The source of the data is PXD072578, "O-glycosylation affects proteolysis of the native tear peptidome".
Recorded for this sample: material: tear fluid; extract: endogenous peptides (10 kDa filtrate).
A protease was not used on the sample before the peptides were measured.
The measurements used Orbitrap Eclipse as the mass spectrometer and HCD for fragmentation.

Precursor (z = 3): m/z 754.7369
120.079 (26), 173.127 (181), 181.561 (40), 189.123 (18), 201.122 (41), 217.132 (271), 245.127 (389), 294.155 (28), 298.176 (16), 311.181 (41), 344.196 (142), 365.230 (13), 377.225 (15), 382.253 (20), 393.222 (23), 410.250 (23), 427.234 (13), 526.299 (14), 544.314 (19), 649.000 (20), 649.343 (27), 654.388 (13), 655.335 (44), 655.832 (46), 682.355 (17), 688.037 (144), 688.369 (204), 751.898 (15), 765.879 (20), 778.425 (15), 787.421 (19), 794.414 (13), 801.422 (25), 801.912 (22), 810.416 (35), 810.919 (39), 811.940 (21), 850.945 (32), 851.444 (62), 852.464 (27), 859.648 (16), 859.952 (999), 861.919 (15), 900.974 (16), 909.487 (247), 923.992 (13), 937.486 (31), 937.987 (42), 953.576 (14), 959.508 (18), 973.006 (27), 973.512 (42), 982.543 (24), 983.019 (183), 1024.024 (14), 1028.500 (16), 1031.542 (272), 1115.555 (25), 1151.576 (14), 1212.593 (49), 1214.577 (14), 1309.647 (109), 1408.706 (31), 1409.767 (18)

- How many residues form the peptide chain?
  Residue count: 21.

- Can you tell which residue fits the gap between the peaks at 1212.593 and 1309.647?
  Taking the difference yields 97.054, in agreement with proline (P), residue mass 97.053.

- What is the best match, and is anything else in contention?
  SLPFVPGRVPPSSFSRFSQAV
Confidence: firm, 99%

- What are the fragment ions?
  120.079 is immonium F; 173.127 is a2; 189.123 is y2; 201.122 is b2; 217.132 is PF-CO internal; 245.127 is PF internal; 298.176 is b3; 311.181 is PGR internal; 344.196 is PFV internal; 410.250 is VPGR internal; 427.234 is b4-H2O; 526.299 is b5-H2O; 544.314 is b5; 655.335 is y12(2+); 655.832 is y12(2+)+i; 688.037 is y19(3+); 688.369 is y19(3+)+i; 778.425 is b15(2+); 794.414 is y7; 850.945 is y16-H2O(2+); 851.444 is y16-NH3(2+); 859.952 is y16(2+); 900.974 is y17-NH3(2+); 909.487 is y17(2+); 973.512 is b18(2+); 983.019 is y18(2+); 1028.500 is y9; 1031.542 is y19(2+); 1115.555 is y10; 1212.593 is y11; 1309.647 is y12; 1408.706 is y13